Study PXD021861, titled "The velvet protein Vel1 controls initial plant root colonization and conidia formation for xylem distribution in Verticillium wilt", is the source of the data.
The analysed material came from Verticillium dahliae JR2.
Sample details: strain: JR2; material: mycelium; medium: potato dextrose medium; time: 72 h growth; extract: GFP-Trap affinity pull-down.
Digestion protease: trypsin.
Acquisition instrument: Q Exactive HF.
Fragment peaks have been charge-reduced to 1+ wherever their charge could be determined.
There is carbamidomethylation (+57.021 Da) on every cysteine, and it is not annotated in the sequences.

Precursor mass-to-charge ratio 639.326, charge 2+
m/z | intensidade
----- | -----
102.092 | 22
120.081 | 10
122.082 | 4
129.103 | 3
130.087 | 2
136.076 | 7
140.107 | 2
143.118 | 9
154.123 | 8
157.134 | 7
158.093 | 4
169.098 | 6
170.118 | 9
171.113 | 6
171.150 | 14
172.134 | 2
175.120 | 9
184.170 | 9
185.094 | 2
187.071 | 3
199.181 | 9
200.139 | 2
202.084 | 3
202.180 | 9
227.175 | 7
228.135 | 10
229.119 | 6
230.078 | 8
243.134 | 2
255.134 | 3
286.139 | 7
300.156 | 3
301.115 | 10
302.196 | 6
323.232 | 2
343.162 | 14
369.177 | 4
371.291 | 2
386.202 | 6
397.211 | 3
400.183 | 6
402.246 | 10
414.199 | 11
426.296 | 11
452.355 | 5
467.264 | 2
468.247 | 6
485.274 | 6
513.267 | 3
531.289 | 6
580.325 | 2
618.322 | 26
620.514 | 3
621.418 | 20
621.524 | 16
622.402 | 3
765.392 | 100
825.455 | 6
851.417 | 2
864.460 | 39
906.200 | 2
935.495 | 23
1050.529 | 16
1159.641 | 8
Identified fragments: y1 +R 175.120; y3 +LN 402.246; y4 +E 531.289; y5 +S 618.322; y6 +F 765.392; y7 +V 864.460; y8 +A 935.495; y8²⁺ 468.247; y9 +D 1050.529; b3 +GGL 228.135; b4 +D 343.162; b5 +A 414.199; b6 +V 513.267; y1-NH3 158.093; a3 200.139; a5 386.202; a6 485.274; int GL-CO 143.118; int GL 171.113; int DA 187.071; int LD 229.119; int EL 243.134; int GLD 286.139; int LDA 300.156; imm F 120.081
Shortlist:
1) GGLDAVFSELNR, probability 99%
PTMs: none | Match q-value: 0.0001